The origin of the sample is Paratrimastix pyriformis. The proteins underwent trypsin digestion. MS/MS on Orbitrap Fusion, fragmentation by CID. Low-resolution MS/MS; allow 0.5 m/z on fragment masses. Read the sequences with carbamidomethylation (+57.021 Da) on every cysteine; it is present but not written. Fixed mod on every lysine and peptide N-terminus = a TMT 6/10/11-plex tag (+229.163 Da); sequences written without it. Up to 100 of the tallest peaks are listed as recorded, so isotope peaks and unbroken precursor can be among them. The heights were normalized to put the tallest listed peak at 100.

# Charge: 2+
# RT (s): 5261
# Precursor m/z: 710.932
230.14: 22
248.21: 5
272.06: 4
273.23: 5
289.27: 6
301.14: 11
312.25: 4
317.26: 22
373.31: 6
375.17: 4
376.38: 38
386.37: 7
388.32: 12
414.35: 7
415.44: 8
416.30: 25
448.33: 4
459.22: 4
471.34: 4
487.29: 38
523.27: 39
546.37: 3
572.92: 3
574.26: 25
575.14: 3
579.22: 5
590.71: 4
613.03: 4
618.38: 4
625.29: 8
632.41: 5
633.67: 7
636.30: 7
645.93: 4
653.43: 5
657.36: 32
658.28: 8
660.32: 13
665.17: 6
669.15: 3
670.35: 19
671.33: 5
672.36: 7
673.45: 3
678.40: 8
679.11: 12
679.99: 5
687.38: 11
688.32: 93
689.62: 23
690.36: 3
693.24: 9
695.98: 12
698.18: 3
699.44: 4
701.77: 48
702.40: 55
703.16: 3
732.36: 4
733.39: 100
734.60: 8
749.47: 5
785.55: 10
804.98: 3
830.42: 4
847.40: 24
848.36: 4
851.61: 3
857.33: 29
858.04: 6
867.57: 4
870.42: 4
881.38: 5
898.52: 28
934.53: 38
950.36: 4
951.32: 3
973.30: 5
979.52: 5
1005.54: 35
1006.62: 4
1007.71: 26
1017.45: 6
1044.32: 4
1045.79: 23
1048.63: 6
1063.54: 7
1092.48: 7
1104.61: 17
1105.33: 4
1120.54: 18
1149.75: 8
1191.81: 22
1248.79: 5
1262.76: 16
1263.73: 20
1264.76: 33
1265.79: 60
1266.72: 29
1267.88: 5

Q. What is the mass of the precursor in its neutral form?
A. Applying (m/z − 1.00728) × 2 yields 1419.849 Da.

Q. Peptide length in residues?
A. 9 residues.

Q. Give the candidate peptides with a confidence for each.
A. SVASNPIFK [99%]

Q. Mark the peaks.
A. 376.38 [y1], 523.27 [y2], 636.30 [y3], 733.39 [y4], 847.40 [y5], 934.53 [y6], 1005.54 [y7], 1104.61 [y8], 317.26 [b1], 416.30 [b2], 487.29 [b3], 574.26 [b4], 688.32 [b5], 785.55 [b6], 898.52 [b7], 1045.79 [b8], 618.38 [y3-18], 830.42 [y5-17], 670.35 [b5-18], 881.38 [b7-17], 289.27 [a1], 388.32 [a2], 660.32 [a5], 701.77 [precursor-18^2+], 575.14 [b4 isotope], 848.36 [y5 isotope], 1006.62 [y7 isotope]

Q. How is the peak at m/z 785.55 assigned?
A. m/z 785.55 is identified as b6, representing the first 6 residues (SVASNP), charge 1+.

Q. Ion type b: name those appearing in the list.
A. b1, b2, b3, b4, b5, b6, b7 and b8.

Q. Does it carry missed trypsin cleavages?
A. No site was missed.